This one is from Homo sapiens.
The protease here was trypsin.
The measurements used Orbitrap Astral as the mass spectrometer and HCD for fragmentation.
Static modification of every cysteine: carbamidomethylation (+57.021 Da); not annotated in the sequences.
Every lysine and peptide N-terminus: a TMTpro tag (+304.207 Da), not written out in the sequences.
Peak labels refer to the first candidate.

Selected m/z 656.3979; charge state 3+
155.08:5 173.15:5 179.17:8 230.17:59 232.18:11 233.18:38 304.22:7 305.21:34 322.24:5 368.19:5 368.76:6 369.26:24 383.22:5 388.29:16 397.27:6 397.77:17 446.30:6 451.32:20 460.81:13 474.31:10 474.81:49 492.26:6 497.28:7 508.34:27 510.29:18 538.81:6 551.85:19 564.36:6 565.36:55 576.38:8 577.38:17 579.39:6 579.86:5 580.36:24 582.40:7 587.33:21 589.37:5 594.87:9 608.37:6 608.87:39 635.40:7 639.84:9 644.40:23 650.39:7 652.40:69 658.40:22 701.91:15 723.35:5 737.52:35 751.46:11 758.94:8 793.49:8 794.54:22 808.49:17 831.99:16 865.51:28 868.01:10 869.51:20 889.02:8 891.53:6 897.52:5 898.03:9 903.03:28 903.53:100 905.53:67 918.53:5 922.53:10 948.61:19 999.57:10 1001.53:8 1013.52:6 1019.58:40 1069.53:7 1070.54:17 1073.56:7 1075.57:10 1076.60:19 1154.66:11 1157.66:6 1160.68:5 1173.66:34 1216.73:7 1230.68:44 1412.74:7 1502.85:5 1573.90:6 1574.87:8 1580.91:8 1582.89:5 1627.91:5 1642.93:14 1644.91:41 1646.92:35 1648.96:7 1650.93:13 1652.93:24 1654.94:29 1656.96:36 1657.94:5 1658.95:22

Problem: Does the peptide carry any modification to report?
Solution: Negative.

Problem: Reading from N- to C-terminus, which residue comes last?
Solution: Residue: lysine (K).

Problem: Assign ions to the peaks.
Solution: 451.32 is y1+ +K, 508.34 is y2+ +G, 565.36 is y3+ +G, 652.40 is y4+ +S, 751.46 is y5+ +V, 808.49 is y6+ +G, 865.51 is y7+ +G, 922.53 is y8+ +G, 1019.58 is y9+ +P, 510.29 is y9++, 1076.60 is y10+ +G, 538.81 is y10++, 1173.66 is y11+ +P, 587.33 is y11++, 1230.68 is y12+ +G, 737.52 is b1+ +K, 369.26 is b1++, 794.54 is b2+ +G, 397.77 is b2++, 446.30 is b3++ +P, 948.61 is b4+ +G, 474.81 is b4++, 551.85 is b6++ +PG, 580.36 is b7++ +G, 1216.73 is b8+ +G, 608.87 is b8++, 658.40 is b9++ +V, 701.91 is b10++ +S, 758.94 is b12++ +GG, 650.39 is prec-H2O+++, 155.08 is GP internal, 368.19 is PGGGV internal, 305.21 is tag ion

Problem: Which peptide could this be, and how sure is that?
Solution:
#1 KGPGPGGGVSGGK (99%)

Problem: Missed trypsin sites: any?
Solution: After K1; 1 in total.

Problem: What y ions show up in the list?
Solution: y1, y2, y3, y4, y5, y6, y7, y8, y9, y10, y11 and y12.

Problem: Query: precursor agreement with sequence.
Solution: The error is -3.2 ppm, given a calculated m/z of 656.4000.

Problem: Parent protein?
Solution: Arf-GAP domain and FG repeat-containing protein 2 (AGFG2, O95081), residues 7 to 19.